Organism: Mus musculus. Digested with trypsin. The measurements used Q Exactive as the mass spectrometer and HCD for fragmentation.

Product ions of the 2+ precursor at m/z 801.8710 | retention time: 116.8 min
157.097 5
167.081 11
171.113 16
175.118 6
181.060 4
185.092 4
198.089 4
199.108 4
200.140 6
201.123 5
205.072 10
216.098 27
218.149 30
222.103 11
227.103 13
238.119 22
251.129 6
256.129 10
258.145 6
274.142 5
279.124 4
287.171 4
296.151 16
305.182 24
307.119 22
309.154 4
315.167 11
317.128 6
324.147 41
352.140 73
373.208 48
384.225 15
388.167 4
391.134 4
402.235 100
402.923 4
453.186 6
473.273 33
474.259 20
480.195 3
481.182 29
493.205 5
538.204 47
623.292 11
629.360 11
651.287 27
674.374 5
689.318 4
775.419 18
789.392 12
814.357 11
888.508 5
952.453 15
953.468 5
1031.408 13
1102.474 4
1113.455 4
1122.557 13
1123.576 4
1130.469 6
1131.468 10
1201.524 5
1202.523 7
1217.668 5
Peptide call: (fo)-WHEGLYC(cam)GVAPSAK (0.85); other (0.15)
Formula: C72H103N19O21S | Monoisotopic mass: 1601.7297 Da | Explained intensity: 67% | Source protein: Oxysterol-binding protein-related protein 6 (Osbpl6, Q8BXR9) | Residues: 822-835 | Order not fixed by the main ion series: W1-H2, A13-K14
Peak identities: 157.097 internal GV | 167.081 internal PS-H2O | 171.113 internal GL | 185.092 internal PS | 200.140 y2-H2O | 201.123 y2-NH3 | 218.149 y2 | 238.119 internal APS-H2O | 256.129 internal APS | 287.171 y3-H2O | 305.182 y3 | 317.128 internal C(cam)GV | 324.147 a2 | 352.140 b2 | 384.225 y4-H2O | 388.167 internal C(cam)GVA | 402.235 y4 | 453.186 a3 | 473.273 y5 | 481.182 b3 | 538.204 b4 | 623.292 a5 | 629.360 y7 | 651.287 b5 | 789.392 y8 | 814.357 b6 | 952.453 y9 | 1031.408 b8 | 1102.474 a9 | 1122.557 y11 | 1130.469 b9